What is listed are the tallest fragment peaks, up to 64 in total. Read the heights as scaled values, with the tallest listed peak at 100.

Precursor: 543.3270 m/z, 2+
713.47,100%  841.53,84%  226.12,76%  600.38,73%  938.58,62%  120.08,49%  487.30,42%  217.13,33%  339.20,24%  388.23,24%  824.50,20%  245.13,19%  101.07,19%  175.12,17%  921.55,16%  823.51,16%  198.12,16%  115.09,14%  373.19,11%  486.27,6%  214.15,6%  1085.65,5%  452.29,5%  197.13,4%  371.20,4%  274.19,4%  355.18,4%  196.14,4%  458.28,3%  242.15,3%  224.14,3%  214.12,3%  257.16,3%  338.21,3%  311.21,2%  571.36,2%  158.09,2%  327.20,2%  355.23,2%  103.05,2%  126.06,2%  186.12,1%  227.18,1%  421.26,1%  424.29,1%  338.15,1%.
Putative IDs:
1) FPQLLVNVR, probability 99%
Modifications: none; Error: +0.1 ppm; Cleavages seen: 8 of 8; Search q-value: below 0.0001; Protein match: Phosphoglucosamine mutase (glmM, O34824); Measured neutral mass: 1084.639 Da; Stretches of unproven order: none
Annotated peaks:
713.47: y6
841.53: y7
226.12: internal-PQ
600.38: y5
938.58: y8
120.08: imm. F
487.30: y4
217.13: a2
339.20: internal-PQL
388.23: y3
824.50: y7-NH3
245.13: b2
101.07: imm. Q
175.12: y1
921.55: y8-NH3
198.12: internal-PQ-CO
373.19: b3
486.27: b4
214.15: internal-QL-CO
1085.65: prec
452.29: internal-PQLL
371.20: y3-NH3
274.19: y2
355.18: b3-H2O
458.28: a4
242.15: internal-QL
214.12: internal-VN
257.16: y2-NH3
158.09: y1-NH3
327.20: internal-LVN
355.23: internal-QLL
186.12: internal-VN-CO
227.18: internal-LL
421.26: y7^2+

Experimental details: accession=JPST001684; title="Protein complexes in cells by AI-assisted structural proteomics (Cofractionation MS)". The material is from Bacillus subtilis subsp. subtilis str. 168. Recorded for this sample: strain: 168. The digesting enzyme was trypsin. Note that the instrument was Q Exactive.